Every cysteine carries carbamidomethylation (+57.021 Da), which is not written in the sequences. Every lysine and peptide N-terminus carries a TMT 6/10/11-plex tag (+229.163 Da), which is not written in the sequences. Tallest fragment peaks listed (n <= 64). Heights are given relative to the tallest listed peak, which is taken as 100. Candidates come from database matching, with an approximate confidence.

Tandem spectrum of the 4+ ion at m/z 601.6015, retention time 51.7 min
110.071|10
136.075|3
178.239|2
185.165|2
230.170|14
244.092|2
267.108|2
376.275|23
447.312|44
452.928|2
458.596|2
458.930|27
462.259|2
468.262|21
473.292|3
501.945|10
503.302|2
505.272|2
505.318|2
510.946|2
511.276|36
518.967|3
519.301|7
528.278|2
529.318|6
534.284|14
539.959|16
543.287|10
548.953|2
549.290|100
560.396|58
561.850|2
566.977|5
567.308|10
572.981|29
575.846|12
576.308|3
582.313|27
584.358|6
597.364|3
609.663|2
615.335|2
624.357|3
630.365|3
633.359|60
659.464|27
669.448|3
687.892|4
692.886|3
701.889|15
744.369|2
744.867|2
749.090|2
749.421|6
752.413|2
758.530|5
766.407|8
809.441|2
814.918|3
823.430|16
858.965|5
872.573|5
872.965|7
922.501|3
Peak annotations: 376.275 y1 +K | 447.312 y2 +A | 560.396 y3 +I | 659.464 y4 +V | 758.530 y5 +V | 872.573 y6 +N | 529.318 b3 +LGE | 630.365 b4 +T | 575.846 b6(2+) +YK | 633.359 b7(2+) +D | 701.889 b8(2+) +H | 468.262 b8(3+) | 766.407 b9(2+) +E | 511.276 b9(3+) | 823.430 b10(2+) +N | 549.290 b10(3+) | 872.965 b11(2+) +V | 582.313 b11(3+) | 922.501 b12(2+) +V | 615.335 b12(3+) | 624.357 b7-H2O(2+) | 692.886 b8-H2O(2+) | 814.918 b10-NH3(2+) | 244.092 int. EN | 267.108 int. HE | 473.292 int. KD | 110.071 imm(H) | 136.075 imm(Y) | 230.170 intact tag
ID: LGETYKDHENVVIAK
Chance of being right: 99%
Lower-ranked matches: none found
Modifications: only the fixed ones
Error: -0.4 ppm
Backbone bonds with an ion: 11 of 14
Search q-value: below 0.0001

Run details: Material from Felis catus was analysed. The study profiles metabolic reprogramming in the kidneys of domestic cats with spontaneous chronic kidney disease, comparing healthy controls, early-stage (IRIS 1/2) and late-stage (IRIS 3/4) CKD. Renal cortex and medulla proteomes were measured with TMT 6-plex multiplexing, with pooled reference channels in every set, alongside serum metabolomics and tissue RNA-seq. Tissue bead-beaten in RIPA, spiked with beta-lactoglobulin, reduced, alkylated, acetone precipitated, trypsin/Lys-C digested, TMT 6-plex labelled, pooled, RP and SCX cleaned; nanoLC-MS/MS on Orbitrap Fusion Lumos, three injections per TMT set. The sample: material: kidney medulla. Digestion protease: trypsin. Instrument: Orbitrap Fusion Lumos.